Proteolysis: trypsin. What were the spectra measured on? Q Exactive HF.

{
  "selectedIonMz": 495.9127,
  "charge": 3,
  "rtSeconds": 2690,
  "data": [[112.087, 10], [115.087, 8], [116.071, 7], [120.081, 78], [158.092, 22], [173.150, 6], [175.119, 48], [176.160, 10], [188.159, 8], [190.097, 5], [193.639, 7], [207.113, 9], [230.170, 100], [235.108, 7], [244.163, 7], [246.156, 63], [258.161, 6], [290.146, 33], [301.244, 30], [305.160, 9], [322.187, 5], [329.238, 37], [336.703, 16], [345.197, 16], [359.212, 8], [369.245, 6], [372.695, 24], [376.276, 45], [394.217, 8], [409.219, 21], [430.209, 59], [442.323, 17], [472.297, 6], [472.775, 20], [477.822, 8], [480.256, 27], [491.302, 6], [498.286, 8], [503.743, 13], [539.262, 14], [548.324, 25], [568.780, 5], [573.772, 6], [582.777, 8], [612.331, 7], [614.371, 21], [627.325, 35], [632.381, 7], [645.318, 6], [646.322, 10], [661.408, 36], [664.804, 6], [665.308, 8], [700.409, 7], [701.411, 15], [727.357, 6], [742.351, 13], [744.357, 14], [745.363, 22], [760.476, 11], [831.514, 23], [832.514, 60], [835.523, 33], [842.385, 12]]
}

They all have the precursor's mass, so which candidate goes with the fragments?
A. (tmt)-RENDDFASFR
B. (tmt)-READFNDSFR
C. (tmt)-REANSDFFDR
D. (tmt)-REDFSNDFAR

(tmt)-RENDDFASFR, listed as A. b and y ions matched: 13 for A, 7 for B, 6 for C and 4 for D.

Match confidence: 99%
Peak annotations: {"immonium R-17": 112.087, "immonium F": 120.081, "y(1)-17": 158.092, "y(1)": 175.119, "b(1)^2": 193.639, "intact tag": 230.170, "b(2)^2": 258.161, "y(2)-17": 305.160, "y(2)": 322.187, "b(4)^2": 372.695, "y(3)": 409.219, "b(5)^2": 430.209, "y(4)": 480.256, "b(2)-17": 498.286, "b(6)^2": 503.743, "b(7)^2": 539.262, "b(8)-18^2": 573.772, "b(8)^2": 582.777, "b(3)-17": 612.331, "y(5)": 627.325, "b(4)-17": 727.357, "y(6)": 742.351, "b(5)-17": 842.385}